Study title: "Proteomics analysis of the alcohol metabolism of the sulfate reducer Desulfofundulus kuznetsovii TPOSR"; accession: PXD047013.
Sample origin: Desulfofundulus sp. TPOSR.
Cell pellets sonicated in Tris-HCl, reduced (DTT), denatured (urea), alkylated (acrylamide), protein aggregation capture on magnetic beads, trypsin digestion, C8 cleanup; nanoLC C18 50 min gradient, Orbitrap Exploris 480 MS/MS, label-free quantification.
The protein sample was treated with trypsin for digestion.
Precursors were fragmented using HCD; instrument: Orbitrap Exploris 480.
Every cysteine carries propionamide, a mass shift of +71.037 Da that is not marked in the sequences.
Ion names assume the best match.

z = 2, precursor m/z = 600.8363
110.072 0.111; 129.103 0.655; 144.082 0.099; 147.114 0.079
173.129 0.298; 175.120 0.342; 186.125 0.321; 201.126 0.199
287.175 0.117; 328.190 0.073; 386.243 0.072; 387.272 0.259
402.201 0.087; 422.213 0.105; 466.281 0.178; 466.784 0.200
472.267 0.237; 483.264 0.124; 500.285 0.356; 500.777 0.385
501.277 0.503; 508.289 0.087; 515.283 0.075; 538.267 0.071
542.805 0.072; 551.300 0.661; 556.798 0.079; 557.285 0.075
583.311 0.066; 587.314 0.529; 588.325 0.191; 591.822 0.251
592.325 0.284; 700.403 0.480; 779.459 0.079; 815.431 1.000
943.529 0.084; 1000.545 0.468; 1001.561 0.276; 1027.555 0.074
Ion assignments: y1 +R at 175.120 | y4 +PVE at 500.285 | y5 +S at 587.314 | y6 +L at 700.403 | y7 +D at 815.431 | y8 +K at 943.529 | y8 2+ at 472.267 | y9 +G at 1000.545 | y9 2+ at 500.777 | y10 2+ +T at 551.300 | b2 +VT at 201.126 | b4 +GK at 386.243 | b5-H2O at 483.264 | a2 at 173.129 | prec-NH3 2+ at 592.325 | GK internal at 186.125 | TGK internal at 287.175 | TGKD internal at 402.201
Matches:
- VTGKDLSPVER: confident
Mods: none | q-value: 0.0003 | Protein: Protein-arginine kinase (mcsB, A0A1M6JZ25) | Location: 329-339 | Precursor neutral mass: 1199.658 Da | Order not shown by the fragments: P8-E10